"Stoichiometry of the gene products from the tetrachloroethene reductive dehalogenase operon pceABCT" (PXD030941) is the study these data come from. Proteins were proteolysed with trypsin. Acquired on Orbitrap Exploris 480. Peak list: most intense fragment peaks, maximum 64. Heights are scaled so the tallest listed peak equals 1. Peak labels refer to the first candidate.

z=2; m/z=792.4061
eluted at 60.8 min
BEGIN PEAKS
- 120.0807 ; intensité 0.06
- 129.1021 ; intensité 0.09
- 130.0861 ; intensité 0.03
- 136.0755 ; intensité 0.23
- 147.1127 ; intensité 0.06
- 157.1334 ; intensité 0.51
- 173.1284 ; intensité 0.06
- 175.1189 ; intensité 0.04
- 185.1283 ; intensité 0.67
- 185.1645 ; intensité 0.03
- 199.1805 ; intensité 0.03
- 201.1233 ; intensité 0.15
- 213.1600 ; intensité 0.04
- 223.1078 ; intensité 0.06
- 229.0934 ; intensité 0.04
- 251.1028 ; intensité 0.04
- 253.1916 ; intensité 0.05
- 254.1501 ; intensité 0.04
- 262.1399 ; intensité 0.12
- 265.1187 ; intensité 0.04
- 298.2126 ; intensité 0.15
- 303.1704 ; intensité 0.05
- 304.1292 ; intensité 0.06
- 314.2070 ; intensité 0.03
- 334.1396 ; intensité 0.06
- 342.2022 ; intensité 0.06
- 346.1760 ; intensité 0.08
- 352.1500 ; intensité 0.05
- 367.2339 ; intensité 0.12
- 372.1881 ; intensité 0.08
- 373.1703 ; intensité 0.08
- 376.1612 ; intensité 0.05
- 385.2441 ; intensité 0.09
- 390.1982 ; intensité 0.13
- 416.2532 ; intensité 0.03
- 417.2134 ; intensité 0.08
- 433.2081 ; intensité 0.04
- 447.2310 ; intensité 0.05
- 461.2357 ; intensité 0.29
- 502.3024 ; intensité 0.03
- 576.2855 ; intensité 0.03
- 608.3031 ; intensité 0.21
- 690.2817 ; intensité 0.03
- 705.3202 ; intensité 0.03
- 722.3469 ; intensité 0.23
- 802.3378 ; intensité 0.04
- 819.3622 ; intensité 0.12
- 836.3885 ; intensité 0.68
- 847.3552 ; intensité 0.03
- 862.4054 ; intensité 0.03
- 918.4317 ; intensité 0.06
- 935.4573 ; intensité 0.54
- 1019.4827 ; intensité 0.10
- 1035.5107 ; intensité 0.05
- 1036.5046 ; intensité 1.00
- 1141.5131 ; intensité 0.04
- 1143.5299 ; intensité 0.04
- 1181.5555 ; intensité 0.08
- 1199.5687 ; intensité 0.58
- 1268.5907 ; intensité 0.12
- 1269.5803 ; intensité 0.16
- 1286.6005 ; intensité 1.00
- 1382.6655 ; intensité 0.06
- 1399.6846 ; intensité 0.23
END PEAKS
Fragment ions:
y1 147.11
y2 262.14
y3 390.20
y4 461.24
y5 608.30
y6 722.35
y7 836.39
y8 935.46
y9 1036.50
y10 1199.57
y11 1286.60
y12 1399.68
b2 185.13
b3 298.21
b4 385.24
y1-H2O 129.10
y1-NH3 130.09
y3-H2O 372.19
y3-NH3 373.17
y6-NH3 705.32
y7-NH3 819.36
y8-NH3 918.43
y9-NH3 1019.48
y10-H2O 1181.56
y11-H2O 1268.59
y11-NH3 1269.58
y12-NH3 1382.67
b4-H2O 367.23
a2 157.13
internal LS-CO 173.13
internal LS 201.12
internal SY-CO 223.11
internal NN 229.09
internal SY 251.10
internal YT 265.12
internal LLS 314.21
internal SYT-H2O 334.14
internal SYT 352.15
internal NNF 376.16
imm(F) 120.08
imm(Y) 136.08
Assignment: ALLSYTVNNFAQDK 99%
PTMs: none | Calculated monoisotopic mass: 1582.7991 Da | Backbone bonds with an ion: 12 of 13 | Residues whose order the peaks leave open: A1-L2